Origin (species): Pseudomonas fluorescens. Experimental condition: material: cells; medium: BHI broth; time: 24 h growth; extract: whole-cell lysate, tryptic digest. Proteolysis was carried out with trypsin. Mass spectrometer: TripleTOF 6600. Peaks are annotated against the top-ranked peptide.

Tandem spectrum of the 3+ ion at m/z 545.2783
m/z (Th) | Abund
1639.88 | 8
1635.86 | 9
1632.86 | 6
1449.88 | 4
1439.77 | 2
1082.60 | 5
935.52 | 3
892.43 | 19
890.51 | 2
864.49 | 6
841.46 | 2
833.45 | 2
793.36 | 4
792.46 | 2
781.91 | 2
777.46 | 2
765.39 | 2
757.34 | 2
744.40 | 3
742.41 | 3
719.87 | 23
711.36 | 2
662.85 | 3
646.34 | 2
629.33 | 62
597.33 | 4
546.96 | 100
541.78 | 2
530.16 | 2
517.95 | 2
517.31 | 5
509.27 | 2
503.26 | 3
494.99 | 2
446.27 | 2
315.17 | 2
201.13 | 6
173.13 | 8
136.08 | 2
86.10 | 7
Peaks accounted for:
* 629.33 = y(5)
* 892.43 = b(8)
* 86.10 = imm L/I
* 793.36 = b(7)
* 742.41 = y(6)
* 315.17 = y(5)²⁺
* 841.46 = y(7)
Best hit: MAELQYGVIPDLER
Estimated probability: 60%
Next best: something else (prob. 40%)
Observed mass: 1632.813 Da